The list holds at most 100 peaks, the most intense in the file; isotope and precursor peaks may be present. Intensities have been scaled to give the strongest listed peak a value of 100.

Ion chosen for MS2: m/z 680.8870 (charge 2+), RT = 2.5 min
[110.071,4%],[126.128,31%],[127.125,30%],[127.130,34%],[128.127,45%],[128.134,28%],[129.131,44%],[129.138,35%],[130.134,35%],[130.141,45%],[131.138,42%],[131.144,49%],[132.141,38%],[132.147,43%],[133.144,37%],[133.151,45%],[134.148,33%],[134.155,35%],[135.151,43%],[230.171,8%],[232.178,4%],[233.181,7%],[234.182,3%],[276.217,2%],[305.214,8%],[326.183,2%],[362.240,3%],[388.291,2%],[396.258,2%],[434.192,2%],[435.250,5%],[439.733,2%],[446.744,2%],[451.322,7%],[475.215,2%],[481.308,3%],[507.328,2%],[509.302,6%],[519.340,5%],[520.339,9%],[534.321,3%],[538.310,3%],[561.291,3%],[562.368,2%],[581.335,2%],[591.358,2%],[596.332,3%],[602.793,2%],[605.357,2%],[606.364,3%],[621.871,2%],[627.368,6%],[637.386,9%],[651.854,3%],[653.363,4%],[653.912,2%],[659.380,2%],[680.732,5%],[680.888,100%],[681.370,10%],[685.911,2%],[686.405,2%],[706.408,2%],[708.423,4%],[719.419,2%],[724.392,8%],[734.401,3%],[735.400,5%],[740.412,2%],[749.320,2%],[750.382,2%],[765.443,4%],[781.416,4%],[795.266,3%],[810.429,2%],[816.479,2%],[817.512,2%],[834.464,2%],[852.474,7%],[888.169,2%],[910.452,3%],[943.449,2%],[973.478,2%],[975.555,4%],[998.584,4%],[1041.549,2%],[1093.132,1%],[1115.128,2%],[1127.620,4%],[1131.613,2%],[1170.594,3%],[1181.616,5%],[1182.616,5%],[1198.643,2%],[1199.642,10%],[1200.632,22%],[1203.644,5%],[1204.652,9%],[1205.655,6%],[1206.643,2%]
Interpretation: [+304.2071]-GFSGAGEK[+304.2071] (confidence 99%)
Chemical formula: C48[13C]14H99N11[15N]4O18
Precursor mass error: -3.6 ppm
Share of listed intensity explained: 79%
Precursor neutral mass: 1359.759 Da
Peak annotations:
m/z 451.322: y1
m/z 637.386: y3
m/z 708.423: y4
m/z 765.443: y5
m/z 852.474: y6
m/z 362.240: b1
m/z 509.302: b2
m/z 596.332: b3
m/z 653.363: b4
m/z 724.392: b5
m/z 781.416: b6
m/z 910.452: b7
m/z 834.464: y6-H2O
m/z 481.308: a2
m/z 680.888: prec^2
m/z 305.214: intact tag
m/z 126.128: reporter ion
m/z 127.125: reporter ion
m/z 127.130: reporter ion
m/z 128.127: reporter ion
m/z 128.134: reporter ion
m/z 129.131: reporter ion
m/z 129.138: reporter ion
m/z 130.134: reporter ion
m/z 130.141: reporter ion
m/z 131.138: reporter ion
m/z 131.144: reporter ion
m/z 132.141: reporter ion
m/z 132.147: reporter ion
m/z 133.144: reporter ion
m/z 133.151: reporter ion
m/z 134.148: reporter ion
m/z 134.155: reporter ion
m/z 135.151: reporter ion

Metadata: This sample is of Homo sapiens origin. Sample details: run type: fraction series; material: spinal cord tissue; extract: high-pH reversed-phase peptide fraction; fraction: 87. Enzyme: trypsin. Fragment spectra were generated by HCD and measured on Orbitrap Astral.